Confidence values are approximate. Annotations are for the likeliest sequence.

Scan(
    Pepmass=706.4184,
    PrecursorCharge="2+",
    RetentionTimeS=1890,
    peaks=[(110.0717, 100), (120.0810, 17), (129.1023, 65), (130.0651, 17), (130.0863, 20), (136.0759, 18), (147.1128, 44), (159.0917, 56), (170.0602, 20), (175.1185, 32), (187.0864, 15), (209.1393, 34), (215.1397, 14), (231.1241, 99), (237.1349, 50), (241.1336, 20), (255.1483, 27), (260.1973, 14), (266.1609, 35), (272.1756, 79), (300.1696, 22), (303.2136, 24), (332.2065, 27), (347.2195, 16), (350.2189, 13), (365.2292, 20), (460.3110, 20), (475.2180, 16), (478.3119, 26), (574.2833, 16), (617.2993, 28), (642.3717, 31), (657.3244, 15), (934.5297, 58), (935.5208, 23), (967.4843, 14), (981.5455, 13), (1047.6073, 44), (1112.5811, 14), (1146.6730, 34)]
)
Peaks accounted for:
- 147.1128: y1 +K
- 260.1973: y2 +L
- 460.3110: y4 +VT
- 934.5297: y8
- 1047.6073: y9 +L
- 1146.6730: y10 +V
- 642.3717: y11²⁺ +H
- 266.1609: b2 +KH
- 365.2292: b3 +V
- 478.3119: b4 +L
- 129.1023: y1-H2O
- 130.0863: y1-NH3
- 347.2195: b3-H2O
- 350.2189: internal HVL
- 475.2180: internal PTFE
- 574.2833: internal PTFEV
- 110.0717: imm. H
- 120.0810: imm. F
Matches:
* KHVLPTFEVTLK (99%)
Modifications: none; Molecular formula: C67H110N16O17; Theoretical neutral mass: 1410.8235 Da; Intensity explained: 47%; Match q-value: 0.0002; Protein match: Complement C3 (LOC106569365, A0A1S3LZ12); Position in protein: 219-230; Organism: Salmo salar; Precursor neutral mass: 1410.822 Da

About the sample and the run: Derived from Salmo salar. Sample details: material: blood serum. The proteins underwent trypsin digestion. Mass spectrometer: Q Exactive. Fragmentation method: HCD.